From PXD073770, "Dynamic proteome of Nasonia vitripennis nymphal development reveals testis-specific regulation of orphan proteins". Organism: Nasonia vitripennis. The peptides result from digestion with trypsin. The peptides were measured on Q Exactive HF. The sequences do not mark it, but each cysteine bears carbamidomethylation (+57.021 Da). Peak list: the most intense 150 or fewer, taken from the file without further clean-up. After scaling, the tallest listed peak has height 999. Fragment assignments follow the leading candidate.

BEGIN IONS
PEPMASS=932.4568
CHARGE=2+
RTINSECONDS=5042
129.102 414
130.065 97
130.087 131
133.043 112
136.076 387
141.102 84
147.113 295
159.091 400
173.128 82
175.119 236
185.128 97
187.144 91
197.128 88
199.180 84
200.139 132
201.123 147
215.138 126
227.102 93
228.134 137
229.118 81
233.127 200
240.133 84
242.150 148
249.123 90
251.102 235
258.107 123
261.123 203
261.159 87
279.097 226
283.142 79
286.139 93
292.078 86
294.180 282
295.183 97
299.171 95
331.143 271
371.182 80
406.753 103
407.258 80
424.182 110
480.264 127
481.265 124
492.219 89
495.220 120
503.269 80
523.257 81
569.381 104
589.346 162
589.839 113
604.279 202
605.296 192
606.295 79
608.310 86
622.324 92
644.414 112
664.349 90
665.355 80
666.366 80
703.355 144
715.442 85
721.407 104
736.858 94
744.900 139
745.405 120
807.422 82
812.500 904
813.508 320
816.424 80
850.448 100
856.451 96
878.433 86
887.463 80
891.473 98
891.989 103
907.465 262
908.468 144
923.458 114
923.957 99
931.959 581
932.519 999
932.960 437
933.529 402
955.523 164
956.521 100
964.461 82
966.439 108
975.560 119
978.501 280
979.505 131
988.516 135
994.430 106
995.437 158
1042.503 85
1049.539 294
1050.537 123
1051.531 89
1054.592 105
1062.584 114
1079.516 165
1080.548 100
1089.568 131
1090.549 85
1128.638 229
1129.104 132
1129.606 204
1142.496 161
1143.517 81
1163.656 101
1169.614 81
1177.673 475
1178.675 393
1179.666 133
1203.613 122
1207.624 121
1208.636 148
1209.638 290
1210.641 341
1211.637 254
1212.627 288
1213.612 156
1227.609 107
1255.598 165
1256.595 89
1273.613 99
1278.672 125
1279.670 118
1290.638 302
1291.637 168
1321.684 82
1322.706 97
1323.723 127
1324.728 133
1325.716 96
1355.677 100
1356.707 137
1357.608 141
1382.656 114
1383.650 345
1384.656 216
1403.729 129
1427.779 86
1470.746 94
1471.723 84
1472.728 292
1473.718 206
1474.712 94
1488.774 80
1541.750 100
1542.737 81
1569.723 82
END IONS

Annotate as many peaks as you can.
y1 175.119 | y5 523.257 | y6 622.324 | y7 721.407 | y8 850.448 | y9 907.465 | y10 978.501 | y11 1049.539 | y14 1472.728 | y14++ 736.858 | b2 279.097 | b10 1143.517 | y6-NH3 605.296 | a2 251.102 | parent-H2O++ 923.458 | imm. Y 136.076 | y6-NH3 isotope 606.295 | y9 isotope 908.468 | parent-H2O++ isotope 923.957 | y10 isotope 979.505 | y11 isotope 1050.537

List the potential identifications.
DYLPYYAAGEVVSGFGR 90%